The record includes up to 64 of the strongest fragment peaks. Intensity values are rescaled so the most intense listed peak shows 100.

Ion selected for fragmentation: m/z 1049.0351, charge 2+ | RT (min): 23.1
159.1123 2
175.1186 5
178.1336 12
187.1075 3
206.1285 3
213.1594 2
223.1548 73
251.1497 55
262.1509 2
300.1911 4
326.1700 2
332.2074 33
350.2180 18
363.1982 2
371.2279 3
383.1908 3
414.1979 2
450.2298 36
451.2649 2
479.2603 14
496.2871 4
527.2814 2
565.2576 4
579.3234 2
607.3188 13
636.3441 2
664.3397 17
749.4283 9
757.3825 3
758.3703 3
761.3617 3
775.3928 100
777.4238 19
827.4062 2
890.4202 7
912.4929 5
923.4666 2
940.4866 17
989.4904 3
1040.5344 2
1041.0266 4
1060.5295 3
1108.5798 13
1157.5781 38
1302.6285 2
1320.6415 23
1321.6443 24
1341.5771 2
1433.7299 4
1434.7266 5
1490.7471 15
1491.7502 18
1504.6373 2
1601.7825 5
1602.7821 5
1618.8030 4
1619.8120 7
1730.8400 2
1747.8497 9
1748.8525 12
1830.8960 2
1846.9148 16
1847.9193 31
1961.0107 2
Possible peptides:
* HIVEQGIYPAVDPLDSTSR, 99%
Formula: C92H145N25O31; Calculated monoisotopic mass: 2096.0538 Da; Share of listed intensity explained: 93%; Bond coverage: 16 of 18; Protein: ATP synthase subunit beta (atpD, A3DIM9); Neutral mass: 2096.056 Da; Stretches of unproven order: H1-I2, P13-L14
Ion assignments: 175.1186 [y1], 262.1509 [y2], 363.1982 [y3], 450.2298 [y4], 565.2576 [y5], 775.3928 [y7], 890.4202 [y8], 989.4904 [y9], 1060.5295 [y10], 1157.5781 [y11], 1320.6415 [y12], 1433.7299 [y13], 1490.7471 [y14], 1618.8030 [y15], 1747.8497 [y16], 1846.9148 [y17], 251.1497 [b2], 350.2180 [b3], 479.2603 [b4], 607.3188 [b5], 664.3397 [b6], 777.4238 [b7], 940.4866 [b8], 1108.5798 [b10], 757.3825 [y7-H2O], 758.3703 [y7-NH3], 1302.6285 [y12-H2O], 1601.7825 [y15-NH3], 332.2074 [b3-H2O], 923.4666 [b8-NH3], 223.1548 [a2], 451.2649 [a4], 579.3234 [a5], 636.3441 [a6], 749.4283 [a7], 912.4929 [a8], 213.1594 [IV internal], 326.1700 [DPL internal], 383.1908 [PAVD internal], 414.1979 [VEQG internal], 1321.6443 [y12 iso1], 1434.7266 [y13 iso1], 1491.7502 [y14 iso1], 1602.7821 [y15-NH3 iso1], 1619.8120 [y15 iso1], 1748.8525 [y16 iso1], 1847.9193 [y17 iso1]

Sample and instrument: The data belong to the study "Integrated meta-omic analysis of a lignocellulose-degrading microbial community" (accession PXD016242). Recorded for this sample: organism: SEM1b microbial consortium (Ruminiclostridium thermocellum, Coprothermobacter proteolyticus, Methanothermobacter thermautotrophicus and others); material: cells from culture; medium: spruce cellulose medium; time: 18 h. Enzyme: trypsin. Instrument used: Q Exactive. Fragmentation used: HCD.